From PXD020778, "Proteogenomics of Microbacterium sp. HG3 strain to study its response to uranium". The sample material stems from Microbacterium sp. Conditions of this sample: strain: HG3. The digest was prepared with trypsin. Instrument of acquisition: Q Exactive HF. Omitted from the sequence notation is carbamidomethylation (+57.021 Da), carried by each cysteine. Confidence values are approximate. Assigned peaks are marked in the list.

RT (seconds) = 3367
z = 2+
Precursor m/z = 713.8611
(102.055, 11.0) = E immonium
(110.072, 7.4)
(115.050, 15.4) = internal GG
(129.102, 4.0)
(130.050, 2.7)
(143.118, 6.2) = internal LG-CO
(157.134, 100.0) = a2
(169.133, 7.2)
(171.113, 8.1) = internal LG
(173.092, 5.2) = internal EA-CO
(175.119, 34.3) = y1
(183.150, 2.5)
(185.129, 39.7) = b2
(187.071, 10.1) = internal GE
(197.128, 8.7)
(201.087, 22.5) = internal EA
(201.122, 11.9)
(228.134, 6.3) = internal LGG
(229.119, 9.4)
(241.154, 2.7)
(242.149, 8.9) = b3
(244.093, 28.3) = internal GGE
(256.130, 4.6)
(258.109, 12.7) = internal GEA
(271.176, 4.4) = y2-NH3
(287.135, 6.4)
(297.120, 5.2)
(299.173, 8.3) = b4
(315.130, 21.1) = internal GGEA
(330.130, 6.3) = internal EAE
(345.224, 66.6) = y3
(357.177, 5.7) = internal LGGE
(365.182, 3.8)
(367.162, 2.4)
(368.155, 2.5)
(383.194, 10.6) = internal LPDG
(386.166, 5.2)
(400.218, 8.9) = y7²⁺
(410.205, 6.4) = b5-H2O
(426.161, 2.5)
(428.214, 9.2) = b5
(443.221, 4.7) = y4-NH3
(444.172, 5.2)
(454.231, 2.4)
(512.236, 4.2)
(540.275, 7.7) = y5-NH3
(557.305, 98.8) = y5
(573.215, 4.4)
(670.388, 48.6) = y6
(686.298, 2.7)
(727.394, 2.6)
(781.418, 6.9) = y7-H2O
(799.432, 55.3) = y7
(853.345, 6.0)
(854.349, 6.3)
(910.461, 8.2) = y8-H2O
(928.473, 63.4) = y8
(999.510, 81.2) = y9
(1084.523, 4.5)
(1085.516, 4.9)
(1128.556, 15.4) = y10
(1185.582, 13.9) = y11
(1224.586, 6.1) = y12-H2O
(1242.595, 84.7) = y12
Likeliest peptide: ALGGEAEELPDGLR 75% / AIGGEAEELPDGLR 25%
Leucine and isoleucine cannot be told apart here.